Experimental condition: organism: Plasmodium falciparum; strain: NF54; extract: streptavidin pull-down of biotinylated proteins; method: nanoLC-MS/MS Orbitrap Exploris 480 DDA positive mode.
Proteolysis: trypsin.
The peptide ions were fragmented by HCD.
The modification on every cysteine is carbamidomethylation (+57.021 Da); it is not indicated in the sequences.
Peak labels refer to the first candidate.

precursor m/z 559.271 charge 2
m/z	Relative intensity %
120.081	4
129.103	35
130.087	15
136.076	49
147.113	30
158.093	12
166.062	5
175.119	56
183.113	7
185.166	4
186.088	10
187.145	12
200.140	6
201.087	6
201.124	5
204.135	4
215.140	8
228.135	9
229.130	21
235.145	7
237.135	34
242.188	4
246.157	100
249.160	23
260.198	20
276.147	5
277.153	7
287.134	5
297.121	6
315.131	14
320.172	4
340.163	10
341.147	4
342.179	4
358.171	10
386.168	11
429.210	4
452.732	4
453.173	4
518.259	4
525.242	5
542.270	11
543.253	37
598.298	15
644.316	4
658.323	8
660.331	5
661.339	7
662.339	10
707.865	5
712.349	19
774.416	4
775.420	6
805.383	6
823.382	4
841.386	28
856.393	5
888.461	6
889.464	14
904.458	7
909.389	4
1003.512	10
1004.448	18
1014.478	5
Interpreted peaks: y1 +R (175.12), y4 +PYY (598.30), y5 +N (712.35), y6 +E (841.39), y7 +Y (1004.45), b2 +IY (277.15), y1-NH3 (158.09), y2-H2O (320.17), y6-H2O (823.38), a2 (249.16), ENP internal (341.15), Y immonium (136.08)
Call: IYENPYYR
Probability correct: 99%
Next best: none in contention
Formula: C53H72N12O15
Calculated mass: 1116.5240 Da
Matched intensity: 29%
Bond coverage: 5 of 7
Residues whose order the peaks leave open: P5-Y7